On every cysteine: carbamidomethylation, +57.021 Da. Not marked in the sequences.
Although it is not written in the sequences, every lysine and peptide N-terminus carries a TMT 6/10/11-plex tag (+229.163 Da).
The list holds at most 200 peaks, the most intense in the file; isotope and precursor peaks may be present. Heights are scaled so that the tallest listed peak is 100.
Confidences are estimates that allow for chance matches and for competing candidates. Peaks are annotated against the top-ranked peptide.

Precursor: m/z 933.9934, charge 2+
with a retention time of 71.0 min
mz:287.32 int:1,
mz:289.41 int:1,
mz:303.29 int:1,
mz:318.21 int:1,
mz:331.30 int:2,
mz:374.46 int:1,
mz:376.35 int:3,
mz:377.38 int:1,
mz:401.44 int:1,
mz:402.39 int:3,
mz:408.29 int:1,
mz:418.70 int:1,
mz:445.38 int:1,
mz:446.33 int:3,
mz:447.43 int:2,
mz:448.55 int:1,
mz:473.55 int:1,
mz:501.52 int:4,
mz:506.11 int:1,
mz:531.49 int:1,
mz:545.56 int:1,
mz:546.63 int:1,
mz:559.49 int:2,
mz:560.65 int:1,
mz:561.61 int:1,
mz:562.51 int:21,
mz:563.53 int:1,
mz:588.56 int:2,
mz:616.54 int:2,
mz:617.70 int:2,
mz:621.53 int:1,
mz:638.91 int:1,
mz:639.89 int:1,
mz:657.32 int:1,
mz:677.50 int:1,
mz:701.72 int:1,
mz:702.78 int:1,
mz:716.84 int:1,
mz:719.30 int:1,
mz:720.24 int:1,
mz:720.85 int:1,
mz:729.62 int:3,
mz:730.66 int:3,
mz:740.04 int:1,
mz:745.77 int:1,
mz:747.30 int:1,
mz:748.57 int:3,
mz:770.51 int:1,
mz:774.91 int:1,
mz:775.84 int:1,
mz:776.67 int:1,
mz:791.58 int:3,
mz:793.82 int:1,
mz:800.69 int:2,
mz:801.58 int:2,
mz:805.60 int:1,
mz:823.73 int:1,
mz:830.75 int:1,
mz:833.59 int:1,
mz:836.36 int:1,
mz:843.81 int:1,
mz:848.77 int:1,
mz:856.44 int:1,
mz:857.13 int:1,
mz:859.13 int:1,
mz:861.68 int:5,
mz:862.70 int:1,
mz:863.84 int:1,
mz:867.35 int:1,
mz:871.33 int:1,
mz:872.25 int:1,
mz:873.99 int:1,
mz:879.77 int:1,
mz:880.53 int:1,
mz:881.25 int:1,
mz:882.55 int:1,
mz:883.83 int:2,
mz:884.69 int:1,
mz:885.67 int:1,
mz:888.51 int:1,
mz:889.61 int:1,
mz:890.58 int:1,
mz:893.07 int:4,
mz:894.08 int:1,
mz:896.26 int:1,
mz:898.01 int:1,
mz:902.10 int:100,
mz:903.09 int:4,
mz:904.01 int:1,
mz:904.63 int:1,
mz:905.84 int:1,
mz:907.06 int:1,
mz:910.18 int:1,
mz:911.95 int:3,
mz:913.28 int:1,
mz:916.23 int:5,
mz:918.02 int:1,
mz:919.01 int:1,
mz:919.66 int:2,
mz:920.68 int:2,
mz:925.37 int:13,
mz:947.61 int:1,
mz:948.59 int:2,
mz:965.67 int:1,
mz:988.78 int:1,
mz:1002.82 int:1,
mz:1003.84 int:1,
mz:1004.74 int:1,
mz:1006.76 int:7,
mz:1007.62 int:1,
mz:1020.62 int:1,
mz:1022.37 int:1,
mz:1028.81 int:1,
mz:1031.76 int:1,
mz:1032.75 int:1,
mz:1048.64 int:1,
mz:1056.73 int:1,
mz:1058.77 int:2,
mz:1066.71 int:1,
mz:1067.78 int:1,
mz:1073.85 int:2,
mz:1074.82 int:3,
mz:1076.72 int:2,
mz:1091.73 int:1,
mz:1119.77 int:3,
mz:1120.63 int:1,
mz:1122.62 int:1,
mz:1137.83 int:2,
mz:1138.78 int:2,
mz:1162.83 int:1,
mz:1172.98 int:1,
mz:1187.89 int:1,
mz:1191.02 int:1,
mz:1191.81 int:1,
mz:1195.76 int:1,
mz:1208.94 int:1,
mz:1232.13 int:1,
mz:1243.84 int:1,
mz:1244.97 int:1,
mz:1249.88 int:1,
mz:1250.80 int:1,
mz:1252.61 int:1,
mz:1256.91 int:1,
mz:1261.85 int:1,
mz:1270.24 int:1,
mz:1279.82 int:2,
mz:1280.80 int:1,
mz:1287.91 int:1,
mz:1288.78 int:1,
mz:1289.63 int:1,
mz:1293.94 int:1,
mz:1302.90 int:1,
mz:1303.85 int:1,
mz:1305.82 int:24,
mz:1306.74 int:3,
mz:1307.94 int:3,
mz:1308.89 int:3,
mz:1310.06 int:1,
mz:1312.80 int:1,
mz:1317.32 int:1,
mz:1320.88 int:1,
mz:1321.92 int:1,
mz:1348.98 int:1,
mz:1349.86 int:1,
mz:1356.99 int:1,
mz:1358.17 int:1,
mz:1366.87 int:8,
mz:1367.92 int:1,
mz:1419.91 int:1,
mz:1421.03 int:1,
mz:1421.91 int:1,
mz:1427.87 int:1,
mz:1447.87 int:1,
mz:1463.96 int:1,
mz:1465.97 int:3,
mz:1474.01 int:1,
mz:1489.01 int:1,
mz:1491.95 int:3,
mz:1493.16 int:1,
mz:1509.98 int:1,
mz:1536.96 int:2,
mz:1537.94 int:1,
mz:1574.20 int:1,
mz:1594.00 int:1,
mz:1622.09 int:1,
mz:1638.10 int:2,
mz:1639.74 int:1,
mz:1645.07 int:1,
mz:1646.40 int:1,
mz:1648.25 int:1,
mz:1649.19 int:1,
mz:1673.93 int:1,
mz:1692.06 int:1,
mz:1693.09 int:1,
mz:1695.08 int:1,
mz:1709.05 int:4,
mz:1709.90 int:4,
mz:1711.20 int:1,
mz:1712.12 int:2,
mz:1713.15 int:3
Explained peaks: 376.35 = y1, 562.51 = y2, 791.58 = y4, 919.66 = y5, 1006.76 = y6, 1119.77 = y7, 1366.87 = y9, 1465.97 = y10, 1536.96 = y11, 331.30 = b1, 402.39 = b2, 501.52 = b3, 748.57 = b5, 861.68 = b6, 948.59 = b7, 1076.72 = b8, 1305.82 = b10, 1491.95 = b11, 925.37 = precursor-H2O^2, 377.38 = y1+i, 563.53 = y2+i, 862.70 = b6+i, 1007.62 = y6+i, 1120.63 = y7+i, 1306.74 = b10+i, 1367.92 = y9+i, 1537.94 = y11+i
Sequence: TAVSCLSQNDWK
Confidence: 0.99
Modified residues: only the fixed ones
Theoretical neutral mass: 1865.9711 Da
Mass error: +0.6 ppm
Intensity explained: 32%
Cleavages seen: 9 of 11
Stretches of unproven order: S4-C5, N9-D10

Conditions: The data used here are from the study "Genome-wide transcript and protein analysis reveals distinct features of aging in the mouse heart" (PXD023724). The sample analysed here came from Mus musculus. Conditions of this sample: strain: Diversity Outbred; material: heart; mixed in run: 10 mice of ages 6, 12 and 18 months, both sexes. Digestion enzyme: trypsin. Mass spectrometer Orbitrap Fusion, fragmentation CID. MS2 resolution: low (0.5 m/z tolerance).